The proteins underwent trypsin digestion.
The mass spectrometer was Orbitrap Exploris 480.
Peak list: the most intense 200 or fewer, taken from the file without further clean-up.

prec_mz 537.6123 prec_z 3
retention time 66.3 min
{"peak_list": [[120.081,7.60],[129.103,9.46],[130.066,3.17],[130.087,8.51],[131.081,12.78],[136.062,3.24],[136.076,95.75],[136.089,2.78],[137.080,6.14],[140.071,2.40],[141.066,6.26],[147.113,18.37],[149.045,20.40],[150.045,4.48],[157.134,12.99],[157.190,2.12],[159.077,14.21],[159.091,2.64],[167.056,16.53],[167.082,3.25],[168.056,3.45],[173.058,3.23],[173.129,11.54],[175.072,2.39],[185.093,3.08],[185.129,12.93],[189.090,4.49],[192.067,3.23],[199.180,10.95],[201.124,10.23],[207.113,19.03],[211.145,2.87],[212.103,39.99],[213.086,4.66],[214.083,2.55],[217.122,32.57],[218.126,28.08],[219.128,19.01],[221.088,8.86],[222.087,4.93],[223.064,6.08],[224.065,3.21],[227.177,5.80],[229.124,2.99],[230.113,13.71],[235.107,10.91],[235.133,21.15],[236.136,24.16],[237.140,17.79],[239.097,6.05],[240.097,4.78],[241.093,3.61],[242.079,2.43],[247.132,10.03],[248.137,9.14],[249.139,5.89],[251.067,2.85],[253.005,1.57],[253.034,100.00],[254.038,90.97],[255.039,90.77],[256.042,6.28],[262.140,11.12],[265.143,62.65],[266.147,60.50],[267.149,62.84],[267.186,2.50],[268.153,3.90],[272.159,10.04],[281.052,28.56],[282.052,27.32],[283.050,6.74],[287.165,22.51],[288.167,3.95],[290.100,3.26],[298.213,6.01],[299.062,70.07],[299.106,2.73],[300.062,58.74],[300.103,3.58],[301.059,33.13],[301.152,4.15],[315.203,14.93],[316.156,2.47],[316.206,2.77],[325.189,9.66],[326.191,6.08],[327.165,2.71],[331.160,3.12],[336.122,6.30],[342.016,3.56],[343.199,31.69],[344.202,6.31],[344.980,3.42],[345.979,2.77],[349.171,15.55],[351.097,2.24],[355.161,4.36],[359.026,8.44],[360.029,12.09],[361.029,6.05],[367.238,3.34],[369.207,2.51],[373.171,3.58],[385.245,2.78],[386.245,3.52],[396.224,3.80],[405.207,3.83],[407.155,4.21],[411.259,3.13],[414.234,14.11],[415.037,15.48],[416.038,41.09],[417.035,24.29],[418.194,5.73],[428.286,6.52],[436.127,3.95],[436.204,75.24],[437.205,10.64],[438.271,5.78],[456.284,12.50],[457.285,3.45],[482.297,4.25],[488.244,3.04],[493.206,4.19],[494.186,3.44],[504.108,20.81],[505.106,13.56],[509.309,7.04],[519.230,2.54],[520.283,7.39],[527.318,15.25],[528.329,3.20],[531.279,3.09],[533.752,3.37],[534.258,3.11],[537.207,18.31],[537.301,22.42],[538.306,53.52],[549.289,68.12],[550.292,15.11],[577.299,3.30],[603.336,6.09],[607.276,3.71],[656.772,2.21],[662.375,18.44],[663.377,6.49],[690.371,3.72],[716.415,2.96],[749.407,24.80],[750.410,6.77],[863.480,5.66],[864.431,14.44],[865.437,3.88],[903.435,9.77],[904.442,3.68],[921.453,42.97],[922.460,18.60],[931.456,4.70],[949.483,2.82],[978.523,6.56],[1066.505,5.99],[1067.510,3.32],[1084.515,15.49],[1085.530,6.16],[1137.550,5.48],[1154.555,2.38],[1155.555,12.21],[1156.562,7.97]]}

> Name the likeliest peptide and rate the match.
#1 ASALIAYGN[Deamidated]SLISSDK (prob. 99%)

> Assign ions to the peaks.
129.103 -> y1-H2O, 130.087 -> y1-NH3, 131.081 -> a2, 136.076 -> Imm-Y, 137.080 -> Imm-Y+i, 141.066 -> b2-H2O, 147.113 -> y1, 159.077 -> b2, 212.103 -> b3-H2O, 230.113 -> b3, 262.140 -> y2, 272.159 -> internal SAL, 290.100 -> internal SSD, 298.213 -> internal ALI, 315.203 -> a4, 316.206 -> a4+i, 325.189 -> b4-H2O, 331.160 -> y3-H2O, 336.122 -> internal YGN[Deamidated], 343.199 -> b4, 344.202 -> b4+i, 349.171 -> y3, 373.171 -> internal GN[Deamidated]SL, 385.245 -> internal SALI, 407.155 -> internal AYGN[Deamidated], 418.194 -> y4-H2O, 428.286 -> a5, 436.204 -> y4, 437.205 -> y4+i, 438.271 -> b5-H2O, 456.284 -> b5, 457.285 -> b5+i, 509.309 -> b6-H2O, 527.318 -> b6, 531.279 -> y5-H2O, 533.752 -> y10-H2O(2+), 534.258 -> y10-H2O(2+)+i, 549.289 -> y5, 550.292 -> y5+i, 662.375 -> y6, 663.377 -> y6+i, 749.407 -> y7, 750.410 -> y7+i, 864.431 -> y8, 865.437 -> y8+i, 903.435 -> y9-H2O, 904.442 -> y9-H2O+i, 921.453 -> y9, 922.460 -> y9+i, 931.456 -> b10-H2O, 1066.505 -> y10-H2O, 1067.510 -> y10-H2O+i, 1084.515 -> y10, 1137.550 -> y11-H2O, 1155.555 -> y11, 1156.562 -> y11+i

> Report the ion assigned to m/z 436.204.
At m/z 436.204: y4, corresponding to the last 4 residues (SSDK), charge 1+.